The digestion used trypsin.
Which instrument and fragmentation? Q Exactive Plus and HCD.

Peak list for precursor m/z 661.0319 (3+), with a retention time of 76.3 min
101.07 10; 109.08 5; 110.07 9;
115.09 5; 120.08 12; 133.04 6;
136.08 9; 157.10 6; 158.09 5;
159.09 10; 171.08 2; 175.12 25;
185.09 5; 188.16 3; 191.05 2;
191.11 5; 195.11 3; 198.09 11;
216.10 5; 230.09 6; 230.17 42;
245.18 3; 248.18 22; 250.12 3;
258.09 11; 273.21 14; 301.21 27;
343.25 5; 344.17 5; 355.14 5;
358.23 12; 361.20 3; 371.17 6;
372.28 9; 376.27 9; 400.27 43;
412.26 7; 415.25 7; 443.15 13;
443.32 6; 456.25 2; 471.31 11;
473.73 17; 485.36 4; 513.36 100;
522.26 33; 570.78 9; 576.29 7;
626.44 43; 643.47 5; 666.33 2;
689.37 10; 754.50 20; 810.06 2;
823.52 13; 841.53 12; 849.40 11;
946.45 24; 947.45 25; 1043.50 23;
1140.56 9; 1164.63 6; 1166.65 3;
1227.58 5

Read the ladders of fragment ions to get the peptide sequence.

Precursor at m/z 661.0319 and 3+, hence neutral mass 1980.074 Da.

y ions read from the C-terminal end; the starting point is water plus a proton (19.018):
y1 175.12: +156.10 = R
y2 361.20: +186.08 = W
y4 576.29: +215.09 = a gap that fits N + T, or Q + S (order open)
y5 689.37: +113.08 = L/I
y6 849.40: +160.03 = C(+57.02)
y7 946.45: +97.05 = P
y8 1043.50: +97.05 = P
y9 1140.56: +97.06 = P
y10 1227.58: +87.02 = S
From: last y ion; to: whole peptide (MH+); difference: 753.50 = residues left unassigned

For the b series, read from the N-terminus and start from a proton (1.007):
b1 301.21: +300.20 = A with the terminal +229.16
b2 400.27: +99.06 = V
b3 513.36: +113.09 = L/I
b4 626.44: +113.08 = L/I
b5 754.50: +128.06 = Q
b6 841.53: +87.03 = S

Combined: (tmt)-AVLLQSPPPC(cam)L<215.09>WR. These steps give only the mass of each gap. Each L may be isoleucine.

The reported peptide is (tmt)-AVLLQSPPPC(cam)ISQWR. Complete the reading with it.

SQ accounts for the 215.09 gap (calc. 215.091).
The peptide's calculated mass is 1980.082 Da.

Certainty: confident
Interpreted peaks: 513.36 = b3, 400.27 = b2, 626.44 = b4, 230.17 = cleaved tag, 522.26 = y8²⁺, 301.21 = b1, 947.45 = y7 iso1, 175.12 = y1, 946.45 = y7, 1043.50 = y8, 754.50 = b5, 473.73 = y7²⁺, 273.21 = a1, 823.52 = b6-H2O, 841.53 = b6, 198.09 = int QS-H2O, 258.09 = int PC(cam), 849.40 = y6, 101.07 = immonium Q, 159.09 = immonium W, 689.37 = y5, 372.28 = a2, 570.78 = y9²⁺, 1140.56 = y9, 576.29 = y4, 230.09 = int PC(cam)-CO, 371.17 = int PC(cam)I, 157.10 = int SP-CO, 133.04 = immonium C(cam), 355.14 = int PPC(cam), 158.09 = y1-NH3, 1227.58 = y10, 185.09 = int SP, 344.17 = y2-NH3, 216.10 = int QS, 485.36 = a3, 361.20 = y2, 195.11 = int PP